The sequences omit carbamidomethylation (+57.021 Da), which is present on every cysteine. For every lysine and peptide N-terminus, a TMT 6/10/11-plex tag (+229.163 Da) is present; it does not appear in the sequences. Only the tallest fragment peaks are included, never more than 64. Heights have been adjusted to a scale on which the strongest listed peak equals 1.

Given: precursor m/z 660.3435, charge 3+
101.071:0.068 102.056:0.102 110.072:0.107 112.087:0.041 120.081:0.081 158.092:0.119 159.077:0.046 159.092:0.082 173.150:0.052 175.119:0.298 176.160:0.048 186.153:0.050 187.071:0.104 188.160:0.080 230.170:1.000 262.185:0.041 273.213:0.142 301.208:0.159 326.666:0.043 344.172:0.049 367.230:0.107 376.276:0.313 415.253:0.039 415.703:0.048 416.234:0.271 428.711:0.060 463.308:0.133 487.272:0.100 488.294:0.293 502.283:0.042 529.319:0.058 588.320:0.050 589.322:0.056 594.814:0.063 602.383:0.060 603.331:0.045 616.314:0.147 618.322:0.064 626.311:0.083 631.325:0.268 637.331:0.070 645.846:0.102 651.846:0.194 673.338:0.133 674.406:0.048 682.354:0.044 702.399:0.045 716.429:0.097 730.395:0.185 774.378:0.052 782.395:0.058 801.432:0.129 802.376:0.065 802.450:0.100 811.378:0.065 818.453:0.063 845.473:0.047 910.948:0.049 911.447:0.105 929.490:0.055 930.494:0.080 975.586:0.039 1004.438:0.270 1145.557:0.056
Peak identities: 102.056 immonium E, 112.087 immonium R-NH3, 230.170 intact tag, 273.213 a(1), 301.208 b(1), 367.230 y(4)²⁺, 376.276 y(1), 416.234 b(2), 487.272 b(3), 488.294 y(6)²⁺, 588.320 a(4), 589.322 y(8)²⁺, 602.383 y(3)-NH3, 616.314 b(4), 673.338 b(5), 682.354 y(10)²⁺, 716.429 y(4)-NH3, 774.378 a(6), 782.395 y(12)²⁺, 802.376 b(6), 845.473 y(5)-NH3, 975.586 y(6), 1004.438 b(8)
Call: ADAEGESDLENSRK
Confidence: 99%
Modifications: only the fixed ones; Formula: C75[13C]8H137N21[15N]2O32; Calculated mass: 1978.0009 Da; Explained intensity: 51%; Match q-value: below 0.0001; Protein: Talin-1 (Tln1, P26039); Stretches of unproven order: S7-D8, L9-E10, N11-R13

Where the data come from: Sample species: Mus musculus. Conditions of this sample: material: skeletal muscle. Digestion protease: trypsin. Note that the instrument was Q Exactive HF.